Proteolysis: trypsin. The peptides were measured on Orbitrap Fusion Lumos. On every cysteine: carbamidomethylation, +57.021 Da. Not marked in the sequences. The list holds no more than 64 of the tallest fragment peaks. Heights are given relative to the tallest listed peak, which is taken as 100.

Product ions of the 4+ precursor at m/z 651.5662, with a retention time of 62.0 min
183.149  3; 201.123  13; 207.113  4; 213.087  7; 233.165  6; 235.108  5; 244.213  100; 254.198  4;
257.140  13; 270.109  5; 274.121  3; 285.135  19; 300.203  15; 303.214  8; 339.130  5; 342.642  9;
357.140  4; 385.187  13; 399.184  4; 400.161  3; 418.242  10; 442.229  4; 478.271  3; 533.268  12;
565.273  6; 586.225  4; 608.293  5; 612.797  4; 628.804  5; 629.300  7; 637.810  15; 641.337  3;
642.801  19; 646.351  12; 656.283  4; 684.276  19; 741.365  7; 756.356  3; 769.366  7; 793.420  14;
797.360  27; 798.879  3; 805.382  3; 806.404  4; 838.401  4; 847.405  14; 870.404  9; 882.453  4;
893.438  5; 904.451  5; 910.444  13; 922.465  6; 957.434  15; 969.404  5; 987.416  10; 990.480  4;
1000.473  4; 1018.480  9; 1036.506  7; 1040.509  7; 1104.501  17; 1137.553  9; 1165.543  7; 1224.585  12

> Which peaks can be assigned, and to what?
y2 at 303.214; y3 at 418.242; y4 at 533.268; y5 at 646.351; y6 at 793.420; y7 at 922.465; y8 at 1036.506; y9 at 1137.553; y10 at 1224.585; y10^2+ at 612.797; y13^2+ at 741.365; y14^2+ at 798.879; y15^2+ at 847.405; y15^3+ at 565.273; b2 at 274.121; b6 at 684.276; b6^2+ at 342.642; b7 at 797.360; b7^2+ at 399.184; b8 at 910.444; y7-H2O at 904.451; y15-H2O^2+ at 838.401; a6 at 656.283; a7 at 769.366; a8 at 882.453; int PDG at 270.109; int PDGS at 357.140

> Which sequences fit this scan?
ICSEHGILPDGSLSTNEFIDDRK
Assignment confidence: very strong, 99%
Other candidates: none close

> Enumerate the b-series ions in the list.
b2, b6, b7 and b8.

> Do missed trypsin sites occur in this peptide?
Yes, 1; the enzyme did not cut after R22.

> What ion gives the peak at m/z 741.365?
m/z 741.365 is identified as y13^2+, representing the last 13 residues (GSLSTNEFIDDRK), charge 2+.